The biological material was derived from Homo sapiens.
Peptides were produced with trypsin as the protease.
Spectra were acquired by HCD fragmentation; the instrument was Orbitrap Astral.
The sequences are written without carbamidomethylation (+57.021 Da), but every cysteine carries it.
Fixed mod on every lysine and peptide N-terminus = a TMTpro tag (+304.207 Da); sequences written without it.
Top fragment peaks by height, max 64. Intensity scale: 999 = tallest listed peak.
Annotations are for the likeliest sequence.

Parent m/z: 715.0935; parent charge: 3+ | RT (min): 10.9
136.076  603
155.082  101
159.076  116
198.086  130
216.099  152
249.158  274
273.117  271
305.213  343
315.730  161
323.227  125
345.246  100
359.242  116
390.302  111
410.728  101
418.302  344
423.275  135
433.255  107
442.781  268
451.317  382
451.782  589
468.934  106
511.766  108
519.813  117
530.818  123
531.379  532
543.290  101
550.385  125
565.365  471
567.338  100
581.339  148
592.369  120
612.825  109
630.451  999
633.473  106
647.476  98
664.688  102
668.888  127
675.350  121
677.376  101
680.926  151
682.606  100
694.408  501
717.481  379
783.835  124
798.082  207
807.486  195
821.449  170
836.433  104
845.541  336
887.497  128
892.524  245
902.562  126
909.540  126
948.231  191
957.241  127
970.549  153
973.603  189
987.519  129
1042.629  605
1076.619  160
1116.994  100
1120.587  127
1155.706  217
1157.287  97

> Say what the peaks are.
ion	m/z
immonium Y	136.076
internal-AS	159.076
internal-SQ-18	198.086
internal-SQ	216.099
internal-SQG	273.117
intact tag	305.213
a1	390.302
b1	418.302
y1	451.317
b2	531.379
y2	565.365
b3	630.451
y3-17	677.376
y3	694.408
b4	717.481
y4	807.486
b5	845.541
b6	902.562
y5	970.549
b7	973.603
b8-18	1042.629
b9-18	1155.706

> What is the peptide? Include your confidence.
LLVSQGASIYIENK, probability 99%